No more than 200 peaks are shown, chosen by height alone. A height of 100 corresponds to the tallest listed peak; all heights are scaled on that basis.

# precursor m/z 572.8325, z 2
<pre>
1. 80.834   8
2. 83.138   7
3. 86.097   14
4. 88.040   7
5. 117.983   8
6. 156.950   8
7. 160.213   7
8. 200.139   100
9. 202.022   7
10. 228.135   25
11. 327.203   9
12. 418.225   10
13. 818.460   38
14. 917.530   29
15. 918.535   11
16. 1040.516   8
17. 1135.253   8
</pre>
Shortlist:
1) NIVSTLVAAEK (confidence 90%)
Precursor error: +0.4 ppm
Intensity explained: 78%
Order taken from the database: N1-I2, S4-V7, A8-K11
Peak identities: 86.097 [imm. L/I] | 200.139 [a2] | 228.135 [b2] | 327.203 [b3] | 418.225 [y4] | 818.460 [y8] | 917.530 [y9] | 918.535 [y9 isotope]

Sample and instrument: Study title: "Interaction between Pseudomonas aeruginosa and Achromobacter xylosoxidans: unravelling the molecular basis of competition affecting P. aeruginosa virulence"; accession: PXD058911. The study covers Pseudomonas aeruginosa and Achromobacter xylosoxidans. The proteins were cleaved with trypsin. Run on Q Exactive HF.